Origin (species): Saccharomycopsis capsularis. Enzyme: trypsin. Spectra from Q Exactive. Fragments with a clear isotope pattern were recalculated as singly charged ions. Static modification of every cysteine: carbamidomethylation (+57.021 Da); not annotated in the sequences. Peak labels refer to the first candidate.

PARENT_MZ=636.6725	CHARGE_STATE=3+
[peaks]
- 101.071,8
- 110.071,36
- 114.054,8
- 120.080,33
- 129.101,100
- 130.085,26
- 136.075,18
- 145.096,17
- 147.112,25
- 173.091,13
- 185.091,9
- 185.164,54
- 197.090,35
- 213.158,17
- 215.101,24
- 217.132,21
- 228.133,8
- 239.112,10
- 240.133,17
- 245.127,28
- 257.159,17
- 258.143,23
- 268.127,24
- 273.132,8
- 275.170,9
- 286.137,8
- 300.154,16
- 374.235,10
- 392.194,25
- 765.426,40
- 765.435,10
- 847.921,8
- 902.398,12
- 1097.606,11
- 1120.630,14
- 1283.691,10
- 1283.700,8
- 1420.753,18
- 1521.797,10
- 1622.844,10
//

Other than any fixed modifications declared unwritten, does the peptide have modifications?
Yes, it bears acetylation on the N-terminus.

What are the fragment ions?
147.112 y1 +K; 275.170 y2 +Q; 374.235 y3 +V; 765.426 y6 +PFF; 1120.630 y10; 1283.700 y11 +Y; 1420.753 y12 +H; 1521.797 y13 +T; 1622.844 y14 +T; 114.054 b1 +[+42.0106]-A; 215.101 b2 +T; 286.137 b3 +A; 902.398 b9; 129.101 y1-H2O; 130.085 y1-NH3; 257.159 y2-H2O; 197.090 b2-H2O; 268.127 b3-H2O; 258.143 a3; 145.096 internal TA-CO; 173.091 internal TA; 217.132 internal PF-CO; 228.133 internal VQ; 239.112 internal TH; 245.127 internal PF; 392.194 internal PFF; 101.071 imm(Q); 110.071 imm(H); 120.080 imm(F); 136.075 imm(Y)

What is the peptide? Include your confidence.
{"[+42.0106]-ATATTHYGGIKPFFVQK": "99%"}

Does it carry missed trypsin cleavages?
No.

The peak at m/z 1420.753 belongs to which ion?
You are looking at y12 at m/z 1420.753, which corresponds to the last 12 residues (HYGGIKPFFVQK), charge 1+.

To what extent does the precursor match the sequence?
The deviation from the calculated m/z of 636.6720 is +0.8 ppm.